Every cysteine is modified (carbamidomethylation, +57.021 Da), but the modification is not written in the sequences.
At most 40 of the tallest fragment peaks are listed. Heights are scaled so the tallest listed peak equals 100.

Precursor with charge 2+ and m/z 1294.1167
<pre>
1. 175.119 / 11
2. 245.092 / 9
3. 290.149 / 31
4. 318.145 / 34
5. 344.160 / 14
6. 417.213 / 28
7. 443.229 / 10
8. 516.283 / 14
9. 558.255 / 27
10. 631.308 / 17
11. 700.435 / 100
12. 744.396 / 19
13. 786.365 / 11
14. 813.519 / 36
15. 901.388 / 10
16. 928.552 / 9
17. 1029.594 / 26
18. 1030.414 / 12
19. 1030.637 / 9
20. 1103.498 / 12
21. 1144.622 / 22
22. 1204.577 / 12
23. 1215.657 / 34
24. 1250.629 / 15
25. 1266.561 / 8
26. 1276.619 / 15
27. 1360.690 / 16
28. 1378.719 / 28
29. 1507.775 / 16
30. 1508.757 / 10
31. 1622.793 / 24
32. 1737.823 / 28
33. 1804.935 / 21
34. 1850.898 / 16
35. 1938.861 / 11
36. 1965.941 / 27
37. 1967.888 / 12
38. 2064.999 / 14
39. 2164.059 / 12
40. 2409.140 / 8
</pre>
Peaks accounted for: 175.12 [y1 +R], 700.44 [y6], 813.52 [y7 +I], 928.55 [y8 +D], 1029.59 [y9 +T], 1144.62 [y10 +D], 1215.66 [y11 +A], 1378.72 [y12 +Y], 1507.78 [y13 +E], 1622.79 [y14 +D], 1737.82 [y15 +D], 1850.90 [y16 +L], 1965.94 [y17 +D], 2065.00 [y18 +V], 2164.06 [y19 +V]
Putative peptide: [Acetyl]-M[Oxidation]AYVVDLDDEYADTDIPTTLIR
Match confidence: good, 90%
Calculated monoisotopic mass: 2586.2047 Da
Error: +5.5 ppm
Share of listed intensity explained: 51%
Backbone bonds with an ion: 15 of 21
From protein: Protein Red (IK, Q13123)
Residues: 237-258
Protein's organism: Homo sapiens
Precursor neutral mass: 2586.219 Da

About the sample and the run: Material from Homo sapiens was analysed. Experimental condition: strain: NB4; material: cells; medium: RPMI-1640; method: label-free nanoLC-MS/MS, Q Exactive, Top10 HCD. Digestion: trypsin. Fragmentation method: HCD.